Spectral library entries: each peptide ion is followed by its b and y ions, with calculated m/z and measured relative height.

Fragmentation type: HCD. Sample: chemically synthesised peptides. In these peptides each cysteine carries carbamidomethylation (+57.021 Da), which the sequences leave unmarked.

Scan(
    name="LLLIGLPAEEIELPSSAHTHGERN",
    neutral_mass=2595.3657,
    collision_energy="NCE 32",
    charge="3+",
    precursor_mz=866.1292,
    MZ=np.array([227.175, 340.259, 475.226, 510.365, 596.776, 612.285, 713.333, 774.382, 850.391, 903.424, 987.469, 1072.522, 1129.064, 1185.606, 1192.545, 1305.629, 1434.672]),
    intensity=np.array([100, 48, 13, 33, 13, 5, 7, 5, 4, 14, 89, 18, 13, 8, 95, 14, 8]),
    label=["b2", "b3", "y4", "b5", "y11^2", "y5", "y6", "y14^2", "y7", "y16^2", "y18^2", "y20^2", "y21^2", "y22^2", "y11", "y12", "y13"]
)

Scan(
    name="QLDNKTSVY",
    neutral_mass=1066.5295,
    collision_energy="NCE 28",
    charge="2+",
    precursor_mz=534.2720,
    MZ=np.array([182.081, 242.150, 281.150, 357.177, 368.182, 394.201, 413.701, 443.735, 469.229, 470.243, 597.324, 599.315, 700.362, 711.367, 787.394, 826.394, 939.478]),
    intensity=np.array([100, 9, 19, 2, 3, 2, 1, 4, 1, 2, 7, 1, 1, 11, 7, 36, 5]),
    label=["y1", "b2", "y2", "b3", "y3", "b7^2", "y7^2", "b8^2", "y4", "y8^2", "y5", "b5", "b6", "y6", "b7", "y7", "y8"]
)

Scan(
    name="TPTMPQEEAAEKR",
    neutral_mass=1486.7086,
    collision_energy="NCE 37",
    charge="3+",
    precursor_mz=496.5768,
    MZ=np.array([175.119, 199.108, 252.150, 287.669, 300.155, 303.214, 352.190, 416.712, 431.196, 432.257, 480.741, 503.294, 528.249, 529.267, 574.331, 594.788, 656.307, 657.306, 703.373, 785.350, 832.416, 914.392, 960.474, 1057.527, 1188.568]),
    intensity=np.array([39, 39, 9, 15, 14, 58, 1, 1, 24, 21, 6, 48, 4, 100, 78, 14, 10, 3, 48, 8, 65, 1, 21, 38, 1]),
    label=["y1", "b2", "y4^2", "y5^2", "b3", "y2", "y6^2", "y7^2", "b4", "y3", "y8^2", "y4", "b5", "y9^2", "y5", "y10^2", "b6", "b12^2", "y6", "b7", "y7", "b8", "y8", "y9", "y10"]
)

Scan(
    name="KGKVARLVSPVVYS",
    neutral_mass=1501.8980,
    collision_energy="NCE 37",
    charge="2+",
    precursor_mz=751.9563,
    MZ=np.array([106.050, 186.124, 269.113, 314.219, 368.182, 377.258, 413.287, 426.793, 470.309, 484.324, 518.835, 564.303, 568.369, 617.903, 640.425, 699.435, 753.509, 852.578, 939.610, 1036.663, 1135.731, 1189.694, 1234.799, 1374.810]),
    intensity=np.array([1, 6, 41, 6, 2, 2, 5, 9, 26, 2, 58, 2, 100, 36, 6, 5, 5, 16, 14, 2, 49, 7, 28, 5]),
    label=["y1", "b2", "y2", "b3", "y3", "b7^2", "b4", "b8^2", "b9^2", "b5", "b10^2", "y5", "b11^2", "b12^2", "b6", "b13^2", "b7", "b8", "b9", "b10", "b11", "y11", "b12", "y13"]
)

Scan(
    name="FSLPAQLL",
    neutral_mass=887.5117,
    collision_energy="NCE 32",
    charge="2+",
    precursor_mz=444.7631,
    MZ=np.array([132.102, 235.108, 245.186, 348.192, 445.245, 516.282]),
    intensity=np.array([100, 27, 69, 28, 46, 27]),
    label=["y1", "b2", "y2", "b3", "b4", "b5"]
)

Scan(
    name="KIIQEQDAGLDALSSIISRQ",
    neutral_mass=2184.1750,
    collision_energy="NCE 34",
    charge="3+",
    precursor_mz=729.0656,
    MZ=np.array([147.076, 242.186, 303.178, 355.270, 390.210, 483.329, 492.261, 503.294, 548.803, 606.317, 612.372, 616.378, 641.836, 698.378, 703.410, 740.430, 790.442, 855.457, 903.526, 926.494, 974.563, 983.516, 1089.590, 1096.600, 1211.627, 1282.664]),
    intensity=np.array([100, 7, 21, 16, 40, 9, 4, 67, 7, 23, 9, 18, 11, 6, 37, 5, 87, 15, 21, 15, 8, 28, 10, 5, 13, 12]),
    label=["y1", "b2", "y2", "b3", "y3", "b4", "b9^2", "y4", "b10^2", "b11^2", "b5", "y5", "b12^2", "b13^2", "y6", "b6", "y7", "b7", "y8", "b8", "y9", "b9", "y10", "b10", "b11", "b12"]
)

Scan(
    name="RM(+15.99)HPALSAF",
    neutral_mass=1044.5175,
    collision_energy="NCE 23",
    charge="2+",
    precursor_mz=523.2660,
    MZ=np.array([166.086, 237.123, 304.144, 305.150, 324.155, 361.692, 405.208, 437.239, 440.727, 508.277, 538.255, 605.329, 609.293, 722.377, 742.388, 809.409, 880.446]),
    intensity=np.array([16, 15, 3, 18, 13, 51, 83, 11, 100, 1, 1, 29, 22, 30, 2, 12, 10]),
    label=["y1", "y2", "b2", "b5^2", "y3", "b6^2", "b7^2", "y4", "b8^2", "y5", "b4", "y6", "b5", "b6", "y7", "b7", "b8"]
)

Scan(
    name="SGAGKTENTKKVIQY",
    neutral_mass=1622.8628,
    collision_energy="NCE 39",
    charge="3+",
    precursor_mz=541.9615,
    MZ=np.array([145.061, 182.081, 216.098, 273.119, 310.140, 316.156, 373.177, 401.214, 423.224, 423.701, 487.749, 497.290, 502.262, 551.796, 561.811, 601.330, 612.335, 631.305, 650.387, 657.872, 676.383, 704.893, 721.902, 740.412, 745.348, 768.923, 778.482, 846.395, 879.530, 974.490, 993.573, 1102.585, 1122.615, 1201.654, 1223.663]),
    intensity=np.array([100, 74, 21, 8, 12, 1, 1, 10, 3, 1, 2, 1, 9, 12, 1, 20, 3, 9, 5, 7, 1, 2, 1, 2, 5, 1, 2, 5, 2, 7, 1, 1, 1, 1, 1]),
    label=["b2", "y1", "b3", "b4", "y2", "b7^2", "b8^2", "b5", "y3", "b9^2", "b10^2", "y8^2", "b6", "b11^2", "y9^2", "b12^2", "y10^2", "b7", "y5", "b13^2", "y11^2", "y12^2", "b14^2", "y13^2", "b8", "y14^2", "y6", "b9", "y7", "b10", "y8", "b11", "y9", "b12", "y10"]
)

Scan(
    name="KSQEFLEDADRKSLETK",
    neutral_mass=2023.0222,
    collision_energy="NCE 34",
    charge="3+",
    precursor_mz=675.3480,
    MZ=np.array([147.113, 216.134, 248.160, 344.193, 377.203, 431.261, 473.235, 490.287, 524.293, 577.319, 581.807, 620.304, 646.328, 660.315, 702.870, 705.414, 724.362, 733.388, 767.878, 776.404, 824.420, 840.926, 861.515, 862.430, 888.942, 904.955, 939.466, 948.471, 976.542, 977.457, 1047.579, 1162.606, 1291.649, 1319.623, 1404.733, 1534.750, 1551.801, 1680.844]),
    intensity=np.array([49, 16, 100, 7, 12, 17, 11, 7, 34, 11, 14, 11, 12, 2, 17, 7, 4, 10, 10, 30, 7, 33, 13, 4, 27, 17, 25, 72, 5, 12, 12, 11, 17, 3, 10, 2, 6, 3]),
    label=["y1", "b2", "y2", "b3", "y3", "y7^2", "b4", "y4", "y9^2", "y5", "y10^2", "b5", "y11^2", "b11^2", "y12^2", "y6", "b12^2", "b6", "b13^2", "y13^2", "b14^2", "y14^2", "y7", "b7", "b15^2", "y15^2", "b16^2", "y16^2", "y8", "b8", "y9", "y10", "y11", "b11", "y12", "b13", "y13", "y14"]
)

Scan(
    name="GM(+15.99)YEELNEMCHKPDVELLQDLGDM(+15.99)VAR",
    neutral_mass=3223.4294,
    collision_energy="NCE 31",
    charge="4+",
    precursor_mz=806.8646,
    MZ=np.array([175.119, 205.064, 246.156, 332.658, 345.224, 368.127, 389.200, 492.260, 510.743, 607.287, 664.308, 777.392, 791.373, 892.419, 989.903, 1020.478, 1046.445, 1102.987, 1133.562, 1224.529]),
    intensity=np.array([18, 15, 11, 2, 8, 8, 10, 15, 3, 19, 100, 26, 3, 38, 10, 16, 14, 11, 3, 15]),
    label=["y1", "b2", "y2", "y6^2", "y3", "b3", "y7^2", "y4", "y9^2", "y5", "y6", "y7", "y20^3", "y8", "b16^2", "y9", "b17^2", "b18^2", "y10", "b20^2"]
)

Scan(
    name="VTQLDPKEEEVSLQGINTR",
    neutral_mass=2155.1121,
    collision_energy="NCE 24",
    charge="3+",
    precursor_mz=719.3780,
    MZ=np.array([175.119, 201.123, 276.167, 329.182, 344.690, 390.210, 401.233, 442.266, 444.749, 456.245, 494.283, 503.294, 520.767, 557.293, 560.315, 585.288, 634.822, 654.346, 678.338, 688.374, 734.880, 751.894, 798.909, 800.420, 801.458, 827.420, 857.934, 883.962, 888.490, 911.483, 914.476, 978.505, 987.558, 1029.029, 1040.526, 1116.601, 1169.568, 1245.643, 1268.637, 1355.669, 1374.686, 1468.753, 1599.834]),
    intensity=np.array([2, 19, 5, 16, 13, 17, 10, 9, 7, 1, 3, 13, 2, 23, 100, 17, 15, 1, 19, 87, 4, 1, 6, 36, 21, 5, 11, 1, 39, 1, 14, 15, 5, 4, 5, 1, 17, 1, 10, 7, 1, 3, 1]),
    label=["y1", "b2", "y2", "b3", "y6^2", "y3", "y7^2", "b4", "y8^2", "b8^2", "y9^2", "y4", "b9^2", "b5", "y5", "b10^2", "b11^2", "b6", "b12^2", "y6", "b13^2", "y13^2", "b14^2", "y14^2", "y7", "b15^2", "y15^2", "b16^2", "y8", "b8", "y16^2", "y17^2", "y9", "y18^2", "b9", "y10", "b10", "y11", "b11", "b12", "y12", "b13", "y14"]
)

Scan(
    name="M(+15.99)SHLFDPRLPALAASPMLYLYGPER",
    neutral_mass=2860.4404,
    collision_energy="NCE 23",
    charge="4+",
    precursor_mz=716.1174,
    MZ=np.array([175.119, 311.153, 367.695, 401.214, 449.227, 458.236, 485.218, 505.769, 541.949, 574.299, 617.980, 619.816, 621.299, 641.324, 655.674, 663.332, 697.866, 698.850, 710.029, 733.385, 734.369, 734.383, 747.313, 747.723, 768.903, 802.078, 812.419, 826.429, 860.946, 897.446, 926.466, 931.498, 983.008, 1010.531, 1064.540, 1121.082, 1141.571, 1238.624]),
    intensity=np.array([3, 3, 6, 21, 7, 81, 1, 2, 5, 7, 5, 20, 100, 2, 21, 4, 8, 3, 25, 10, 44, 44, 41, 6, 20, 2, 38, 3, 2, 36, 69, 2, 64, 10, 29, 10, 3, 5]),
    label=["y1", "y5^2", "y6^2", "y3", "y7^2", "y4", "b4", "y8^2", "b15^3", "b16^3", "b17^3", "y10^2", "y5", "b11^2", "b18^3", "y11^2", "b12^2", "y12^2", "b19^3", "b13^2", "y13^2", "y6", "b6", "b20^3", "b14^2", "b21^3", "b15^2", "y15^2", "b16^2", "y7", "b17^2", "y17^2", "b18^2", "y8", "b19^2", "b20^2", "y9", "y10"]
)

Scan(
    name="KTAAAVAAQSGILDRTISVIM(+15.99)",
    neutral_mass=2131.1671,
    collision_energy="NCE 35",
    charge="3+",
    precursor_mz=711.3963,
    MZ=np.array([166.053, 230.150, 279.137, 301.187, 307.187, 342.706, 372.224, 378.206, 443.261, 465.238, 542.330, 613.367, 679.370, 684.404, 727.410, 777.934, 812.462, 834.476, 835.471, 877.992, 899.495, 927.526, 950.498, 956.516, 1063.582]),
    intensity=np.array([100, 3, 42, 2, 2, 2, 4, 1, 6, 2, 14, 10, 2, 6, 2, 3, 4, 3, 3, 7, 3, 6, 2, 5, 2]),
    label=["y1", "b2", "y2", "b3", "b7^2", "b8^2", "b4", "y3", "b5", "y4", "b6", "b7", "y6", "b8", "b15^2", "b16^2", "b9", "b17^2", "y7", "b18^2", "b10", "b19^2", "y8", "b11", "y9"]
)